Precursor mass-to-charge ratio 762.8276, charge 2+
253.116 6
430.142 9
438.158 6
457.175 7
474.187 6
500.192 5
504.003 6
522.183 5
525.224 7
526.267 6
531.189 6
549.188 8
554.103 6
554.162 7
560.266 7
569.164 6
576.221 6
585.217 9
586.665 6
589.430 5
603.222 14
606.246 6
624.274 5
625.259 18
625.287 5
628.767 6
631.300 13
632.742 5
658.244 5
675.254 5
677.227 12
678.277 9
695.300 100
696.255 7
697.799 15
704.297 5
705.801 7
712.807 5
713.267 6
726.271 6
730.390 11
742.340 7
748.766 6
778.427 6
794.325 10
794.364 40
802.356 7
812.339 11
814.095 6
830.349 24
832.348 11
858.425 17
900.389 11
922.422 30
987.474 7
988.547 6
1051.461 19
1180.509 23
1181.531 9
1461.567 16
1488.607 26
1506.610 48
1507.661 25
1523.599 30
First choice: GGTEEEQVANTM(ox)DK [0.99]
PTMs: oxidation on M12 | Chemical formula: C59H97N17O28S | Monoisotopic mass: 1523.6410 Da | Error: -0.2 ppm | Cleavages seen: 6 of 13 | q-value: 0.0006 | Source protein: Transaldolase (taldo1, A0A8C9ZCV5) | Neutral mass: 1523.641 Da | Residues the ladder does not order: T3-E4, A9-K14
Interpreted peaks: y6 = 695.300 | y7 = 794.364 | y8 = 922.422 | b8 = 830.349 | y10 = 1180.509 | y9 = 1051.461 | y8-CH4SO = 858.425 | b6 = 603.222 | y6-CH4SO = 631.300 | b8-H2O = 812.339 | b6-H2O = 585.217 | y6-NH3 = 678.277 | y5-CH4SO = 560.266 | y12++ = 705.801 | a8 = 802.356 | y9-CH4SO = 987.474 | y5-H2O = 606.246 | b5 = 474.187 | b7-H2O = 713.267

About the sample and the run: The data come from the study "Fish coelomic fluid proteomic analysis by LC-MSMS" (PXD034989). Peptides were produced with trypsin as the protease. Instrument: timsTOF Pro.